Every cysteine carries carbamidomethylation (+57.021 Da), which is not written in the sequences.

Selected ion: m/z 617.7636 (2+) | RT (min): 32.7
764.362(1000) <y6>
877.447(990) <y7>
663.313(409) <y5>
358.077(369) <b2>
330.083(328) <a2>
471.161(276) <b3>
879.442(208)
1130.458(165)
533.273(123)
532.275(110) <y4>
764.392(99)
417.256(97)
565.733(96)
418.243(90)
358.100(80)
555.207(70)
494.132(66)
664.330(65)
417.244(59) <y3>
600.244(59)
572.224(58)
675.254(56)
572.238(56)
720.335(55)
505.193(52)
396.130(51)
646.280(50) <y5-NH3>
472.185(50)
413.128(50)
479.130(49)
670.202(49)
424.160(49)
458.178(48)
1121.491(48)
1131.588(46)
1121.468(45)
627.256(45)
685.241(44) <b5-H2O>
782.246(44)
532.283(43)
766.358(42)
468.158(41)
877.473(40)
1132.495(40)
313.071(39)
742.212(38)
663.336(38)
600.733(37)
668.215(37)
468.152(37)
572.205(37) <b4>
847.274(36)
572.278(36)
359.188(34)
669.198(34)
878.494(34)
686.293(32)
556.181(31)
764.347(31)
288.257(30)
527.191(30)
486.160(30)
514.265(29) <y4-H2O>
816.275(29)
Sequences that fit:
1. NY(+79.97)ITMDELR, probability 0.99
PTMs: phosphorylation on Y2
Chemical formula: C49H80N13O20PS
Monoisotopic mass: 1233.5101 Da
Precursor error: +2.1 ppm
Matched intensity: 56%
Bonds covered: 5 of 8
Source protein: Alpha-actinin-1 (ACTN1, P12814)
Position in protein: 841-849
Taxon: Homo sapiens
Stretches of unproven order: N1-Y2, E7-R9

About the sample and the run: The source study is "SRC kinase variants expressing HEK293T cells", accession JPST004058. In terms of species, the sample is from Homo sapiens. Experimental condition: strain: HEK293T; material: cell lysate; extract: TiO2 phosphopeptide enrichment. The sample was digested using trypsin.